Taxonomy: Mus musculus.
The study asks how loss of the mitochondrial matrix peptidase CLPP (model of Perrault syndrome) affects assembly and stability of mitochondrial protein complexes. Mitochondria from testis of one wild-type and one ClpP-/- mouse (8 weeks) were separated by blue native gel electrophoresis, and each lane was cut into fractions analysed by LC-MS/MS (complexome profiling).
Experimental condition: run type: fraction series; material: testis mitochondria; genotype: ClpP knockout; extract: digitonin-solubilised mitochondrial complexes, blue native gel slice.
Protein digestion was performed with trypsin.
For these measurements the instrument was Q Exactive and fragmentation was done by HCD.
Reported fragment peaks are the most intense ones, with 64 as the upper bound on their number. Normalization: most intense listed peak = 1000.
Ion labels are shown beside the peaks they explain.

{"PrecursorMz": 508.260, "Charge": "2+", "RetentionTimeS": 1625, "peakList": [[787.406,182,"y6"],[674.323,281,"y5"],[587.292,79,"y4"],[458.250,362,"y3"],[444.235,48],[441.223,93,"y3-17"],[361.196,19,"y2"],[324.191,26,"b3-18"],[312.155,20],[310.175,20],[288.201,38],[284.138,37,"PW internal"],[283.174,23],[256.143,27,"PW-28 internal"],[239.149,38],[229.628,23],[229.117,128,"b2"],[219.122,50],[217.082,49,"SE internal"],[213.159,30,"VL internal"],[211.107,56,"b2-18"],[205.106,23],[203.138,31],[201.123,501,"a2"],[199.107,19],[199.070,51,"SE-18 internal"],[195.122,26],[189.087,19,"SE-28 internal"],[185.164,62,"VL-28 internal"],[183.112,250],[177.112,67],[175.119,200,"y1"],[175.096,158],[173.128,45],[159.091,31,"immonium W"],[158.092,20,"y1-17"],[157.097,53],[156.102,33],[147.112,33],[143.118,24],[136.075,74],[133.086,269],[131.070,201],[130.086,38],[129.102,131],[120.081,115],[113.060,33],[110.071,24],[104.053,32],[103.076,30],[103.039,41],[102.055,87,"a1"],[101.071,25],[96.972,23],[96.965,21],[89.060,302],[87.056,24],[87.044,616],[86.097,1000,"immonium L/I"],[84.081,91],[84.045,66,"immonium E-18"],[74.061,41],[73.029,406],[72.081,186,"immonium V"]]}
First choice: EVLSEPWR
Confidence: 0.90
Next best: none in contention
Modifications: none
Monoisotopic mass: 1014.5134 Da
Matched intensity: 50%
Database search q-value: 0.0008
Source protein: Carnitine O-palmitoyltransferase 1, liver isoform (Cpt1a, P97742)
Position in protein: 676-683
Neutral mass: 1014.505 Da
Order not fixed by the main ion series: E1-V2